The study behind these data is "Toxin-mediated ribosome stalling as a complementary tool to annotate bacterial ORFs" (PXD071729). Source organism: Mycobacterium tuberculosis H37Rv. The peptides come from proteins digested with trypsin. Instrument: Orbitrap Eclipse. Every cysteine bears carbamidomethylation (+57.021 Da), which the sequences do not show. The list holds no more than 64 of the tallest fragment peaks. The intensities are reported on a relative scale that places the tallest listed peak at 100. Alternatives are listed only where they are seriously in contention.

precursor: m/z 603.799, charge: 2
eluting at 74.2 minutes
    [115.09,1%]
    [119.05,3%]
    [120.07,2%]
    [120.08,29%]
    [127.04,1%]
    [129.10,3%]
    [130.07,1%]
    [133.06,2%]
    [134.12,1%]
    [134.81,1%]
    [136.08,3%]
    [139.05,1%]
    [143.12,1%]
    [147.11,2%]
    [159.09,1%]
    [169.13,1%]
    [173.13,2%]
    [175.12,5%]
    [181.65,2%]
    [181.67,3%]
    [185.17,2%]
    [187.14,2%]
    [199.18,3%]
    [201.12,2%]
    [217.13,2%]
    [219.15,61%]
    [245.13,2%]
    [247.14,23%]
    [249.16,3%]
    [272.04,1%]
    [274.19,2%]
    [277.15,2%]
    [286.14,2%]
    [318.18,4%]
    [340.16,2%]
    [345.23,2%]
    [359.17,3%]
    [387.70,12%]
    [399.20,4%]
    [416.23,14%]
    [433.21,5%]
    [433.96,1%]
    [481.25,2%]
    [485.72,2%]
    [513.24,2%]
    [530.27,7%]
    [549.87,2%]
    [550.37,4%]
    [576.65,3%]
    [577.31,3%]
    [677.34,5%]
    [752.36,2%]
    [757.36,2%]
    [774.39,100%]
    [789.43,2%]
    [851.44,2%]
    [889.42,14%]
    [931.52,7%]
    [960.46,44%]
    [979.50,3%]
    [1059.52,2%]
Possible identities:
- FVADPFNPGSR (confident)
Modifications: none; Calculated monoisotopic mass: 1205.5829 Da; Source protein: Peptide synthetase MbtE (Peptide synthase) (mbtE, I6Y0L1); Species: Mycobacterium tuberculosis; Precursor neutral mass: 1205.583 Da; Residues whose order the peaks leave open: P5-F6, P8-S10
Fragment ions: 120.08 [F immonium] | 175.12 [y1] | 219.15 [a2] | 245.13 [y2-NH3] | 247.14 [b2] | 286.14 [internal VAD] | 318.18 [b3] | 359.17 [internal PFN] | 387.70 [y7^2+] | 399.20 [y4-NH3] | 416.23 [y4] | 433.21 [b4] | 513.24 [y5-NH3] | 677.34 [b6] | 757.36 [y7-NH3] | 774.39 [y7] | 889.42 [y8] | 960.46 [y9] | 1059.52 [y10]